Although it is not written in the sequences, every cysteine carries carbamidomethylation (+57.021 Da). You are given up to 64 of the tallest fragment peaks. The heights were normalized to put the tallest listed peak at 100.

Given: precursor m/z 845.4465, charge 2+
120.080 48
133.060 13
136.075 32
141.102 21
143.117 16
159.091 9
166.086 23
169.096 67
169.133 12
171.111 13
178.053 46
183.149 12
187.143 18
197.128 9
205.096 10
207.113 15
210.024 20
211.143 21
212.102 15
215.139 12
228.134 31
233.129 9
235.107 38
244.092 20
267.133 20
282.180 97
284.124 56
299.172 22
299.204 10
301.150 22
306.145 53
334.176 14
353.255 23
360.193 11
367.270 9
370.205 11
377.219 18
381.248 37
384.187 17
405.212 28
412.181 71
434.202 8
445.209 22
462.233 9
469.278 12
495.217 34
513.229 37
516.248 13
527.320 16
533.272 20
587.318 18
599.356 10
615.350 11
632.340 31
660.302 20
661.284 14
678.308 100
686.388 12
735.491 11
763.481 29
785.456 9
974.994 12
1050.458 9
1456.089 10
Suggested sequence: YAAVQVPIAVPADQTF
Reliability: confident
Modifications: none | Molecular formula: C79H120N18O23 | Explained intensity: 53% | Backbone bonds with an ion: 8 of 15 | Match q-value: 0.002 | Organism: Mus musculus | Observed mass: 1688.878 Da | Specificity: one end was not made by the enzyme
Peak annotations: 166.086 is y_1, 267.133 is y_2, 678.308 is y_6, 235.107 is b_2, 306.145 is b_3, 405.212 is b_4, 533.272 is b_5, 632.340 is b_6, 660.302 is y_6-H2O, 661.284 is y_6-NH3, 516.248 is b_5-NH3, 207.113 is a_2, 377.219 is a_4, 282.180 is internal PIA, 284.124 is internal PAD, 299.172 is internal AVQ, 370.205 is internal AAVQ, 381.248 is internal VPIA, 412.181 is internal PADQ, 513.229 is internal PADQT, 120.080 is immonium F, 136.075 is immonium Y

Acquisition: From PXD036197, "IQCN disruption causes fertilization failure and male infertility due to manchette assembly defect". Material from Mus musculus was analysed. The study examines how loss of the IQ-motif protein IQCN causes sperm head defects and fertilization failure. Calmodulin was immunoprecipitated from testes of wild-type and Iqcn knockout mice (two per group) and co-precipitated proteins were quantified label-free by LC-MS to find calmodulin-binding proteins altered by IQCN loss. The sample: strain: C57BL/6J; material: testis; time: 8 weeks of age; extract: calmodulin immunoprecipitation eluate. For digestion, trypsin was used. The peptides were measured on Q Exactive HF. Peaks come from MaxQuant's processed lists, in which most multiply charged fragments are given as 1+.